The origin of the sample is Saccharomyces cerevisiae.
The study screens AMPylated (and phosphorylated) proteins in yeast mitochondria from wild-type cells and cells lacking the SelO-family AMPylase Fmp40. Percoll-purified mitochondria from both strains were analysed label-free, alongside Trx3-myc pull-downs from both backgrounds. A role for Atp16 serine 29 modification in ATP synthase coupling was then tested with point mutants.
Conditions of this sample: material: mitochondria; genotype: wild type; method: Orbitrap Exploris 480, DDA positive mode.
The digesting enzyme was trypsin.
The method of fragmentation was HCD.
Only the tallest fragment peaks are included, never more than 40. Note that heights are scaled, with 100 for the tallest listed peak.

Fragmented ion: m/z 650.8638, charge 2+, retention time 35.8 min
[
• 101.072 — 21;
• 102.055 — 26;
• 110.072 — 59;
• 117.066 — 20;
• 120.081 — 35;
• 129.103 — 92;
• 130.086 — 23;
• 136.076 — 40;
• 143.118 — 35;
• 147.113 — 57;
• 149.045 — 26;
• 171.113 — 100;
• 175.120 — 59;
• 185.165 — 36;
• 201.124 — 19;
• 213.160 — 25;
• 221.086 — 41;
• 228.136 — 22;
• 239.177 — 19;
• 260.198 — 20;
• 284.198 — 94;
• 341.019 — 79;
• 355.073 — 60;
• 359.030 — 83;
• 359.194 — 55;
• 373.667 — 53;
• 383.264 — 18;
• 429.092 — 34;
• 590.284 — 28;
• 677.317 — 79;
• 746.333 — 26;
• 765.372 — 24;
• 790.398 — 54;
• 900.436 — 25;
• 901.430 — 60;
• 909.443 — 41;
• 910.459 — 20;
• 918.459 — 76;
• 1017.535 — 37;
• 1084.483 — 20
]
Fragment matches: 147.113 is y1 | 359.194 is y3 | 590.284 is y6 | 677.317 is y7 | 790.398 is y8 | 918.459 is y9 | 1017.535 is y10 | 171.113 is b2 | 284.198 is b3 | 383.264 is b4 | 129.103 is y1-18 | 130.086 is y1-17 | 900.436 is y9-18 | 901.430 is y9-17 | 143.118 is a2 | 185.165 is int LV-28 | 201.124 is int LS | 213.160 is int LV | 228.136 is int VQ | 101.072 is imm Q
Putative peptide: VALVQLSGSSPDK, confident, 99%
Formula: C56H97N15O20; Precursor mass error: +7.4 ppm; Backbone bonds with an ion: 8 of 12; Source protein: Omega-amidase NIT3 (NIT3, P49954); Taxon: Saccharomyces cerevisiae; Neutral mass: 1299.713 Da